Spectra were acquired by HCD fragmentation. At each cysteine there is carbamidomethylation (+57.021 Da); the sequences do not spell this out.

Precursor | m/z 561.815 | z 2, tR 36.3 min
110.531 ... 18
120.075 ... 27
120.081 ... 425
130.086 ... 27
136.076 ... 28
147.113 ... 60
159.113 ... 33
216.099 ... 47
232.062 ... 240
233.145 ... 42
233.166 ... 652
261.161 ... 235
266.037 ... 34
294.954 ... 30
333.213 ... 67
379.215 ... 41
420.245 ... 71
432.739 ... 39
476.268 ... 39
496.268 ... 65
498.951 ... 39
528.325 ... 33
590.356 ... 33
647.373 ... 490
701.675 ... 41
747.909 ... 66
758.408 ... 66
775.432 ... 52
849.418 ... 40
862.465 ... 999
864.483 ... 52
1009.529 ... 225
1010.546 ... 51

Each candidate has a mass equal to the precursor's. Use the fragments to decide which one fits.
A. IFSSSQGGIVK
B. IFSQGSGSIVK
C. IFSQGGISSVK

C, sequence IFSQGGISSVK.

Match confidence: 99%
Peak identities: {"y1": 147.113, "y3": 333.213, "y4": 420.245, "y6": 590.356, "y7": 647.373, "y8": 775.432, "y9": 862.465, "y10": 1009.529, "b2": 261.161, "y1-NH3": 130.086, "y8-NH3": 758.408, "y8-H2O²⁺": 379.215, "y10-H2O²⁺": 496.268, "a2": 233.166, "internal-SQ": 216.099, "immonium F": 120.081}